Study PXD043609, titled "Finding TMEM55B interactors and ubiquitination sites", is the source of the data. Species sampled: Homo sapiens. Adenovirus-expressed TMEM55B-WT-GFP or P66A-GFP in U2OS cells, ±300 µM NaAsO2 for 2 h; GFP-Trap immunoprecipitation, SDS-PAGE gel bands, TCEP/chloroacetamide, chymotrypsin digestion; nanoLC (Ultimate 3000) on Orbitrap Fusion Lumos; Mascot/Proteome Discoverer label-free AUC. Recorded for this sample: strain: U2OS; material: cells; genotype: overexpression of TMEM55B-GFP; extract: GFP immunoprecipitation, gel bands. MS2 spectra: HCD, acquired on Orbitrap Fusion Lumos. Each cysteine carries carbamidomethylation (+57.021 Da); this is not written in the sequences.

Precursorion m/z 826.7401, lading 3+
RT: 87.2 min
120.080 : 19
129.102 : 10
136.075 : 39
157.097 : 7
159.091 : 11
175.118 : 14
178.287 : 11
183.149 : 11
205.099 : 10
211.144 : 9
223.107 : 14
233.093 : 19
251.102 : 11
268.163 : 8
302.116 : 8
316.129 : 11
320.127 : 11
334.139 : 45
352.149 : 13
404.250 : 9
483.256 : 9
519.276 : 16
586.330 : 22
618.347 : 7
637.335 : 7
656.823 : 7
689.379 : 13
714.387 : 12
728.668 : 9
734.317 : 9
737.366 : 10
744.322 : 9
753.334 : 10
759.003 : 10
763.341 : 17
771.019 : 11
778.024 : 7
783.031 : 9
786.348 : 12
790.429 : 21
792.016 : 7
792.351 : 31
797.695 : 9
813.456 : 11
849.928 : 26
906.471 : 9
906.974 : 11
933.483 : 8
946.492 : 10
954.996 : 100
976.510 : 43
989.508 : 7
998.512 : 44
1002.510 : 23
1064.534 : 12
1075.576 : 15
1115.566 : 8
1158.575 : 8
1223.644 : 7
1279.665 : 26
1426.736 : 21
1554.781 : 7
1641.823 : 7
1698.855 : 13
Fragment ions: 954.996 [y18++], 334.139 [b3-H2O], 998.512 [y19++], 976.510 [y8], 136.075 [immonium Y], 849.928 [y16++], 1279.665 [y11], 790.429 [y7], 1426.736 [y12], 120.080 [immonium F], 233.093 [b2-H2O], 519.276 [y4], 1075.576 [y9], 223.107 [a2], 1698.855 [y16], 352.149 [b3], 689.379 [y6], 906.974 [y17++ M+1], 159.091 [immonium W], 183.149 [internal PL-CO], 320.127 [internal STM], 251.102 [b2], 129.102 [y1-H2O], 205.099 [internal FG], 404.250 [y3], 211.144 [internal PL], 906.471 [y17++], 483.256 [internal PLGSGA], 302.116 [internal STM-H2O], 268.163 [internal PLG], 1641.823 [y15], 1554.781 [y14], 989.508 [y19-H2O++], 618.347 [y5]
Top hit: YSTMSPLGSGAFGFVWTAVDKEK
Estimated confidence: 99%
Modified residues: none
Chemical formula: C114H168N26O34S
Calculated monoisotopic mass: 2477.1937 Da
Bond coverage: 17 of 22
Protein match: PAS domain-containing serine/threonine-protein kinase (PASK, Q96RG2)
Organism: Homo sapiens
Precursor neutral mass: 2477.198 Da
Order not shown by the fragments: Y1-S2, G10-A11, G13-F14, K21-K23